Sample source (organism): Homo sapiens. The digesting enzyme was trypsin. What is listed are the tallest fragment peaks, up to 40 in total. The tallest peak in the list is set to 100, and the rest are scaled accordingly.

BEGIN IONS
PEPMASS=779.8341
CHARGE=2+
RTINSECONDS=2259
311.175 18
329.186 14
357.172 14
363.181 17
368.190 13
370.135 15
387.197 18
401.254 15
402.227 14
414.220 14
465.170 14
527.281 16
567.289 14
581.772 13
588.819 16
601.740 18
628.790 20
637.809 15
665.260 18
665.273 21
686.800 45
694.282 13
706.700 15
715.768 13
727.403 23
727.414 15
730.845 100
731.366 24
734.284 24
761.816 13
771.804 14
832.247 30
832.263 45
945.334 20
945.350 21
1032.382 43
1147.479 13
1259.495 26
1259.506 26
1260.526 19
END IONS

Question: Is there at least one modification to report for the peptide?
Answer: Yes, it carries phosphorylation on S9 and phosphorylation on S11.

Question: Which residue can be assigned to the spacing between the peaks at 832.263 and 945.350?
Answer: Measured gap 113.087 versus residue mass 113.084: a match to leucine or isoleucine (L/I).

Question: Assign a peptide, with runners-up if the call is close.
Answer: GEIGGLSLS[+79.9663]PS[+79.9663]PER (firm)

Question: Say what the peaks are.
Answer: 730.845 precursor-H3PO4++, 686.800 y12++, 832.263 y6+, 1032.382 y8+, 1259.506 y11+, 734.284 y6-H3PO4+, 727.403 b8+, 945.350 y7+, 665.260 y5+, 601.740 y10++, 527.281 b6+, 637.809 y12-H3PO4++, 567.289 y5-H3PO4+, 357.172 b4+